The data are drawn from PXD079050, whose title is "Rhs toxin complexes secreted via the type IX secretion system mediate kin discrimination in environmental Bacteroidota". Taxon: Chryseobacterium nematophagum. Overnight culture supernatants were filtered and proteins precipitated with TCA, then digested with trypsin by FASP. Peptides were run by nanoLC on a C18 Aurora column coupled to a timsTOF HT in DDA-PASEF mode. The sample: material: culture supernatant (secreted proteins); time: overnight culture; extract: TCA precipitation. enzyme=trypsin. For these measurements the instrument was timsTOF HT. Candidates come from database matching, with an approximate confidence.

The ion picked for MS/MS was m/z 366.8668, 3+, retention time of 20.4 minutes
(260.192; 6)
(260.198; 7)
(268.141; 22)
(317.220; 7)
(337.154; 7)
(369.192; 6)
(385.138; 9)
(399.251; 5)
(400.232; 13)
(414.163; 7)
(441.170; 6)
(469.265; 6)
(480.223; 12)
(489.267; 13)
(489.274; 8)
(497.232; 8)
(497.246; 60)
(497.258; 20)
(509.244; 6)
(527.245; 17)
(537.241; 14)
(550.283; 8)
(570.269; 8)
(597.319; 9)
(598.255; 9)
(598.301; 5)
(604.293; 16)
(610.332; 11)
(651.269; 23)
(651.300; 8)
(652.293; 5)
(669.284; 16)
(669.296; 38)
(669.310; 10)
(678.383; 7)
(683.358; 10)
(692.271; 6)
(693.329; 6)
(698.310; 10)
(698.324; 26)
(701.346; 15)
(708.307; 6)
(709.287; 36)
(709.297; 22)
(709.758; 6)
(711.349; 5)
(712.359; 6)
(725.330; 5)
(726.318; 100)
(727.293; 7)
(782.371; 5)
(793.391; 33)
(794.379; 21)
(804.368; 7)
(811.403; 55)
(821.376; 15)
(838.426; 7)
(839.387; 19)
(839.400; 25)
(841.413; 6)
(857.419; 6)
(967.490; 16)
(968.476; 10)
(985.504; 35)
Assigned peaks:
- 811.40: a8
- 985.50: y9
- 839.40: b8
- 967.49: y9-H2O
- 604.29: y6
- 701.35: y7
- 489.27: y5
- 610.33: b5
- 968.48: y9-NH3
- 260.20: y2
- 317.22: y3
- 782.37: b7
Best candidate: IQRPN(deam)GDGLK
Confidence in the match: 0.98
Monoisotopic mass: 1097.5829 Da | Mass error: -4.0 ppm | Share of listed intensity explained: 22% | Bonds covered: 6 of 9 | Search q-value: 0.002 | Order not shown by the fragments: Q2-R3, G6-D7, L9-K10